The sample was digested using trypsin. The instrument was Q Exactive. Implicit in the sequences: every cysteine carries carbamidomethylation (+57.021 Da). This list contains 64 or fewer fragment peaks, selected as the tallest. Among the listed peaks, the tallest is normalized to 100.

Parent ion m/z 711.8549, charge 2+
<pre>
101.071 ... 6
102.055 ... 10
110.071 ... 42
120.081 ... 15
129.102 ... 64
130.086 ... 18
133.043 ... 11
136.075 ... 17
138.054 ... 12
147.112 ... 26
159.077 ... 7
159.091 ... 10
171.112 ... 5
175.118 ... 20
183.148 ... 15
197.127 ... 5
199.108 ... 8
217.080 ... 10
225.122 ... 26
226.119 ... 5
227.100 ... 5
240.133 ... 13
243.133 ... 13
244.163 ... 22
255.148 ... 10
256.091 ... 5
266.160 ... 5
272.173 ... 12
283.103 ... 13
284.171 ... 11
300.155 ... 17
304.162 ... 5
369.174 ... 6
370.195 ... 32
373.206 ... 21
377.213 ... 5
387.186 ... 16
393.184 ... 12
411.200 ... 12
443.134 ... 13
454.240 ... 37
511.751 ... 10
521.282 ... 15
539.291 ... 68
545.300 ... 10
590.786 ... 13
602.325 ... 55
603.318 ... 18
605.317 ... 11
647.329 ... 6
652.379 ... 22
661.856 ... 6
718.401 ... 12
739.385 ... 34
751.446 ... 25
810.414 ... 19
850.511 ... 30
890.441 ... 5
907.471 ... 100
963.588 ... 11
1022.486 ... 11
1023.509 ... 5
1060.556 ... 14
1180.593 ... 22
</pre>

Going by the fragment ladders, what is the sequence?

With m/z 711.8549 and charge 2+, the precursor has a neutral mass of 1421.695 Da.

y series (read from the C-terminus; start 19.018, water plus a proton):
y1 175.118: +156.100 = R
y2 304.162: +129.044 = E
y4 545.300: +241.138 = a gap (could be L/I + Q, in either order)
y5 602.325: +57.025 = G
y6 739.385: +137.060 = H
y7 810.414: +71.029 = A
y8 907.471: +97.057 = P
y9 1022.486: +115.015 = D
Last y -> MH+ (whole peptide): 400.22 = an open gap

Start at 1.007 (a proton) and follow the b series from the N-terminus:
b2 243.133: +242.126 = a gap (could be E + L/I, or K + N, in either order)
b3 300.155: +57.022 = G

From b 300.155, y 1022.486 and the neutral mass: 101.07 = T

Partial sequence: [242.126]GTDPAHG[241.138]ER.

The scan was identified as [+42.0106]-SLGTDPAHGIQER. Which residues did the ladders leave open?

The gap of 242.126 is [+42.0106]-SL, calculated 242.127.
The gap of 241.138 is IQ, calculated 241.143.
Whole peptide: calculated 1421.690 Da, measured 1421.695.

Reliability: 0.99
Annotation:
| m/z | ion |
|---|---|
| 175.118 | y1 |
| 304.162 | y2 |
| 545.300 | y4 |
| 602.325 | y5 |
| 739.385 | y6 |
| 370.195 | y6++ |
| 810.414 | y7 |
| 907.471 | y8 |
| 454.240 | y8++ |
| 1022.486 | y9 |
| 511.751 | y9++ |
| 590.786 | y11++ |
| 647.329 | y12++ |
| 243.133 | b2 |
| 300.155 | b3 |
| 890.441 | y8-NH3 |
| 225.122 | b2-H2O |
| 102.055 | a1 |
| 159.077 | internal GT |
| 171.112 | internal LG |
| 217.080 | internal TD |
| 387.186 | internal LGTD |
| 101.071 | immonium Q |
| 110.071 | immonium H |